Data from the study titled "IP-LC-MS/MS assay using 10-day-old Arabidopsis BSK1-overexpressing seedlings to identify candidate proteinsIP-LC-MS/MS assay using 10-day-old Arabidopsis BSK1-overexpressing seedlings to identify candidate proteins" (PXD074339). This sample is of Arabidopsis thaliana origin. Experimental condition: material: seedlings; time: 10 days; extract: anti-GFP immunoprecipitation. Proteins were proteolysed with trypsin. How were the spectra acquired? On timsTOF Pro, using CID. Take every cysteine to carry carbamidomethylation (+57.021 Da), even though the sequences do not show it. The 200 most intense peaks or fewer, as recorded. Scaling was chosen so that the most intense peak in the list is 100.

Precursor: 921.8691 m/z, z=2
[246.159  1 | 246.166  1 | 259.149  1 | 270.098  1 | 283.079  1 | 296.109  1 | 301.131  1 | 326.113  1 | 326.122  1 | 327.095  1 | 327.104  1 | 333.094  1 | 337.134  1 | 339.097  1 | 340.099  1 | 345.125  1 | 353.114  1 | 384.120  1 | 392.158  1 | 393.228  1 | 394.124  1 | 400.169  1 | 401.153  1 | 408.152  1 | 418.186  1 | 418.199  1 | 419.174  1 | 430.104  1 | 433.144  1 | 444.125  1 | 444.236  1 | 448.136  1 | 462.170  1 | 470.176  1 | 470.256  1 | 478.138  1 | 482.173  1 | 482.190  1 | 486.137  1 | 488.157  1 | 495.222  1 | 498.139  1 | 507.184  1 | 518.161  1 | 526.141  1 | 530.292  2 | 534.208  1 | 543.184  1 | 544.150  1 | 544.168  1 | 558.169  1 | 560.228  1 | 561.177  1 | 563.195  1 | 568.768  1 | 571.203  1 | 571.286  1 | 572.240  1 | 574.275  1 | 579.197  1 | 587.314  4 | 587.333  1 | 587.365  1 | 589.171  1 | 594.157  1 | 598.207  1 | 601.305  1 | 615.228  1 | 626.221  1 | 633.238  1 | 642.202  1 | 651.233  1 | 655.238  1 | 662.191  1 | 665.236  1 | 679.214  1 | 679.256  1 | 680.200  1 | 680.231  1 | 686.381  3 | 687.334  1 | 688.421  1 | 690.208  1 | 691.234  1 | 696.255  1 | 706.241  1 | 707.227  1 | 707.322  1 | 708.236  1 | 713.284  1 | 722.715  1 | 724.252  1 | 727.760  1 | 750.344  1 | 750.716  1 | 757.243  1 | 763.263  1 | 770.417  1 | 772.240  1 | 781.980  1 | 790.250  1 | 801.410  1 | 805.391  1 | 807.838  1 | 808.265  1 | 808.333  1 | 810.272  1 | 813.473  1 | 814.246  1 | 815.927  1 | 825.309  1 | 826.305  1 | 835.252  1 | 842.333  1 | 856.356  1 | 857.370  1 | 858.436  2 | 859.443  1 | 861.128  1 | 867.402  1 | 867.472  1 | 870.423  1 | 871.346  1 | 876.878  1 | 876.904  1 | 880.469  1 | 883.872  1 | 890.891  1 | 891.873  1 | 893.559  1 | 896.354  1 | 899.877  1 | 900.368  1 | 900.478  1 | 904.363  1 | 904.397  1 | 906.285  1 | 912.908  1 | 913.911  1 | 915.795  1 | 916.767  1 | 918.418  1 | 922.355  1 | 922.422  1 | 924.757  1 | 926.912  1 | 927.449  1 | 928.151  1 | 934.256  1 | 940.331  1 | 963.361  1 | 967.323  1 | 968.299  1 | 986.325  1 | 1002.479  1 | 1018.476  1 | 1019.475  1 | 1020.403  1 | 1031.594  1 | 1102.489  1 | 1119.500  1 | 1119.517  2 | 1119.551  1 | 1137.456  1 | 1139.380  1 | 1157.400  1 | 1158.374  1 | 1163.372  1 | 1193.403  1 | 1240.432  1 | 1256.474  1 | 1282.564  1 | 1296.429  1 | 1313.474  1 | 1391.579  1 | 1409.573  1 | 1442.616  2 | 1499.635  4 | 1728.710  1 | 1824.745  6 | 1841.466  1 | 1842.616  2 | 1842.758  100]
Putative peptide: GGNDGCYTCGDVGHFAR
Reliability: 99%
PTMs: only the fixed ones
Chemical formula: C74H107N25O27S2
Precursor error: +1.5 ppm
Share of listed intensity explained: 73%
Bonds covered: 14 of 16
Neutral mass: 1841.724 Da
Residues whose order the peaks leave open: A16-R17
Peaks accounted for:
1842.76,precursor
1499.64,y13
587.31,y5
686.38,y6
1119.52,y10
1442.62,y12
530.29,y4
858.44,y8
1019.48,y9 iso1
393.23,y3
1728.71,y15
1018.48,y9
807.84,y14 2+
859.44,y8 iso1
724.25,b7
544.15,b6-NH3
808.27,b8-NH3
801.41,y7
561.18,b6
706.24,b7-H2O
246.16,y2
1313.47,b13
327.10,b4-NH3
326.11,b4-H2O
384.12,b5-NH3
696.26,a7
967.32,b9-H2O
808.33,y14 2+ iso1
1102.49,y10-NH3
968.30,b9-NH3